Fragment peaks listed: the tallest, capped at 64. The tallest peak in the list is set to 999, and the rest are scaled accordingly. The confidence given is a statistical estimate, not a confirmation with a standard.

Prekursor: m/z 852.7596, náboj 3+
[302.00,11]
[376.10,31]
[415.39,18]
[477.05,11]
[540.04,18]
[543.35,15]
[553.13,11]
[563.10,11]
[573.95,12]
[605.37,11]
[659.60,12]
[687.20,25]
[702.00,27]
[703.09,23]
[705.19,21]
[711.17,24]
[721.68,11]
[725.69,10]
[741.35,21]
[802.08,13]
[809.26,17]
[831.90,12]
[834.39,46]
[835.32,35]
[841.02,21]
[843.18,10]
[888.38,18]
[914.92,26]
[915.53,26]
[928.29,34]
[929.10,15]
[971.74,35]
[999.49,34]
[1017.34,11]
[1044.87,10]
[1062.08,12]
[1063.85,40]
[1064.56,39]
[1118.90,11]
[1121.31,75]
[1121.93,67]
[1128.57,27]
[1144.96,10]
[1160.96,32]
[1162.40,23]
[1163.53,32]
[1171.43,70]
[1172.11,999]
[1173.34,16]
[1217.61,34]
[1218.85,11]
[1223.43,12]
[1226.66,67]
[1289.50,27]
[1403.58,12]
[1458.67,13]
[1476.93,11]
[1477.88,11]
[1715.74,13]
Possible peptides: {"NVTDNALLLEAISGYDAKDSTSMK": "probable, 90%"}
Chemical formula: C108H178N28O41S; Calculated mass: 2555.2425 Da; Explained intensity: 53%; Cleavages seen: 7 of 23
Identified fragments:
- y12, 1289.50
- y13 2+, 702.00
- y17 2+, 914.92
- y18 2+, 971.74
- y20 2+, 1063.85
- y21 2+, 1121.93
- y22 2+, 1172.11
- y10-NH3, 1128.57

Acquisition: Sample source (organism): Trichococcus patagoniensis. Recorded for this sample: strain: DSM 18806T; material: cells; treatment: growth at 30 °C; extract: French press lysate, in-gel tryptic digest; fraction: gel slice b. Proteins were digested with trypsin. Fragmentation was carried out by CID, with LTQ Orbitrap as the instrument. Fragment masses are of low resolution, good to about 0.5 m/z.